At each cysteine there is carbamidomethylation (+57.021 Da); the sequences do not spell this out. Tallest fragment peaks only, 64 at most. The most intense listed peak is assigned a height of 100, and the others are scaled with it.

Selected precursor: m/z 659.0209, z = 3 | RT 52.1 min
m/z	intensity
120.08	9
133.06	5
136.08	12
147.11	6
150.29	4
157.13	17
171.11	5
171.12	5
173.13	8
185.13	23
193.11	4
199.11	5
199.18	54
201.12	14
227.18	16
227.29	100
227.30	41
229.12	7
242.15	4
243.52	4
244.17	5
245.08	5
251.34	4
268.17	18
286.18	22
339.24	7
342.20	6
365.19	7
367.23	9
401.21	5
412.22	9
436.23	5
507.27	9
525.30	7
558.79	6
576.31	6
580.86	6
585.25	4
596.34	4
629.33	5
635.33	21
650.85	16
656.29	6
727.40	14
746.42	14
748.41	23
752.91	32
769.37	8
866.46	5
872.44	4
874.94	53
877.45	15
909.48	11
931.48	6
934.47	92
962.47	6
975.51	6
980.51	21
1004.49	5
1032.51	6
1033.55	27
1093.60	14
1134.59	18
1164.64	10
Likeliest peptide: IIN(deam)EPTAAAIAYGLDRTGK [0.99]
PTMs: deamidation on N3
Calculated mass: 1974.0422 Da
Error: -0.7 ppm
Explained intensity: 31%
Source protein: Heat shock 70 kDa protein 1A (HSPA1A, P0DMV8)
Species: Homo sapiens
Fragment assignments:
199.18 → a2
874.94 → y17 2+
752.91 → y15 2+
980.51 → y9
227.18 → b2
746.42 → y7
1093.60 → y10
136.08 → imm(Y)
909.48 → y8
1164.64 → y11
412.22 → internal PTAAA
525.30 → internal PTAAAI
365.19 → y7-NH3 2+
931.48 → y18 2+
576.31 → y5
147.11 → y1
342.20 → b3

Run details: Source organism: Homo sapiens. Carotid endarterectomy specimens from symptomatic and asymptomatic patients were dissected into the maximally diseased plaque zone and adjacent marginal zones. Extracellular vesicles were isolated from each region and profiled by label-free proteomics alongside a subset of intact tissues. The aim is to see how the plaque vesicle proteome differs by symptom status and tissue region. Digestion of the proteins employed trypsin. Fragment spectra were generated by HCD and measured on Orbitrap Exploris 480.